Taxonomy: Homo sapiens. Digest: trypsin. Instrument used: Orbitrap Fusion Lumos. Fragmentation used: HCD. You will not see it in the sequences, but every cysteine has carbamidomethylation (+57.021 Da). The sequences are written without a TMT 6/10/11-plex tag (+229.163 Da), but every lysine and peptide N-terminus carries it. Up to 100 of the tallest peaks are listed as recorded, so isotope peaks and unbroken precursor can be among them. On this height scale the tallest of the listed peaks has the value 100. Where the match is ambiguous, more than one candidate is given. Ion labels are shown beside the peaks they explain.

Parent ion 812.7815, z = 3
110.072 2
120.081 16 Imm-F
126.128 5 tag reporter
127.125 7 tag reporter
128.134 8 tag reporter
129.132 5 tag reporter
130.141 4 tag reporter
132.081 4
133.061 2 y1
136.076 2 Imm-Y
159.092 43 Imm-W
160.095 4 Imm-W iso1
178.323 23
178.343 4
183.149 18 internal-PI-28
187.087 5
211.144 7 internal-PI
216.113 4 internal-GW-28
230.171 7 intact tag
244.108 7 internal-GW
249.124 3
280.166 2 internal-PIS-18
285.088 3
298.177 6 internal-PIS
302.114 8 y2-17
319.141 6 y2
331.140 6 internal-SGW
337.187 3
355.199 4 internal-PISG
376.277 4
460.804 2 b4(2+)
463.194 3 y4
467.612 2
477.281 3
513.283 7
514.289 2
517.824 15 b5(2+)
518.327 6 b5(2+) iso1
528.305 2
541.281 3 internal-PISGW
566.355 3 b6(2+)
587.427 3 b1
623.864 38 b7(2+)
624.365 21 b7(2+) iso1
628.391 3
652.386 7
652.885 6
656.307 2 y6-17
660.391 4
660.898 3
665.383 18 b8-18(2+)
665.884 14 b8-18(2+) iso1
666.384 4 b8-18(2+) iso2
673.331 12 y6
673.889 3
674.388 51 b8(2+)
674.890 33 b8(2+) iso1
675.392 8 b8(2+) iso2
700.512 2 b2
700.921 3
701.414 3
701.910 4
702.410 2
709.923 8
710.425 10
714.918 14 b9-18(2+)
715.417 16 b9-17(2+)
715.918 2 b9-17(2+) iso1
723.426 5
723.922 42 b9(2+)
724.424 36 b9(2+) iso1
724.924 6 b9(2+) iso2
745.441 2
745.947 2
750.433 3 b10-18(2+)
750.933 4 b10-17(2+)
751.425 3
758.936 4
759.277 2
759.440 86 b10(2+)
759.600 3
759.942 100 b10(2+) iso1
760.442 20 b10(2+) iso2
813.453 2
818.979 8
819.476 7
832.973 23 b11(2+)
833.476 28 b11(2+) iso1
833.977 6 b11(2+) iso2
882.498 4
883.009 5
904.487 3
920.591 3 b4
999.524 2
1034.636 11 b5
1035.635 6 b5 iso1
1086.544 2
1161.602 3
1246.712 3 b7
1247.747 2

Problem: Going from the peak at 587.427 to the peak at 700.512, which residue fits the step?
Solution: The two peaks differ by 113.085; this matches leucine or isoleucine (L/I), residue mass 113.084.

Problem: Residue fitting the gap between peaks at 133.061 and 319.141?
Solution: The difference is 186.080, which corresponds to tryptophan (W), residue mass 186.079.

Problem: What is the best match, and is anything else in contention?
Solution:
#1 KIGYNPDTVAFVPISGWN (secure)

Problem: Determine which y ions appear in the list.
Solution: y1, y2, y4 and y6.